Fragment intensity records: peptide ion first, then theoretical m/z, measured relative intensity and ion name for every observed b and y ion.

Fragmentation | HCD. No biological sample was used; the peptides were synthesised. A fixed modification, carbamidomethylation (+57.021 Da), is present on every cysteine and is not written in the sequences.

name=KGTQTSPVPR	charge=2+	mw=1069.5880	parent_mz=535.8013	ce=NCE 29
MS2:
175.119 (42%) = y1
272.172 (33%) = y2
287.171 (6%) = b3
468.293 (41%) = y4
471.754 (7%) = y9(2+)
555.325 (36%) = y5
603.310 (9%) = b6
656.373 (47%) = y6
784.431 (24%) = y7
799.431 (13%) = b8
885.479 (31%) = y8
942.500 (100%) = y9

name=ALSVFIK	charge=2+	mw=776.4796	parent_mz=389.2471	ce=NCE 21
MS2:
147.113 (3%) = y1
185.128 (22%) = b2
260.197 (4%) = y2
272.160 (2%) = b3
297.186 (1%) = y5(2+)
353.729 (3%) = y6(2+)
371.229 (1%) = b4
407.265 (8%) = y3
506.334 (4%) = y4
518.297 (1%) = b5
593.366 (100%) = y5
631.381 (1%) = b6
706.450 (4%) = y6

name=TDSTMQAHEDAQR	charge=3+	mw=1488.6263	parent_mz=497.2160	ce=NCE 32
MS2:
175.119 (41%) = y1
217.082 (81%) = b2
303.178 (10%) = y2
304.114 (14%) = b3
374.215 (46%) = y3
378.175 (45%) = y6(2+)
413.694 (27%) = y7(2+)
477.723 (22%) = y8(2+)
489.242 (35%) = y4
543.243 (88%) = y9(2+)
593.767 (45%) = y10(2+)
618.284 (62%) = y5
637.283 (100%) = y11(2+)
694.797 (48%) = y12(2+)
755.343 (88%) = y6
826.380 (94%) = y7
954.439 (38%) = y8
1085.479 (18%) = y9

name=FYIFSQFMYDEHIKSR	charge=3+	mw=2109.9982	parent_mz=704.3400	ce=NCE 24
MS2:
175.119 (1%) = y1
262.151 (1%) = y2
311.139 (52%) = b2
385.219 (1%) = y6(2+)
390.246 (3%) = y3
424.223 (16%) = b3
524.265 (5%) = y8(2+)
571.292 (1%) = b4
589.785 (4%) = y9(2+)
663.319 (10%) = y10(2+)
727.348 (8%) = y11(2+)
769.432 (3%) = y6
770.864 (46%) = y12(2+)
844.398 (100%) = y13(2+)
884.458 (3%) = y7
900.941 (95%) = y14(2+)
982.472 (11%) = y15(2+)
1047.522 (3%) = y8
1178.562 (1%) = y9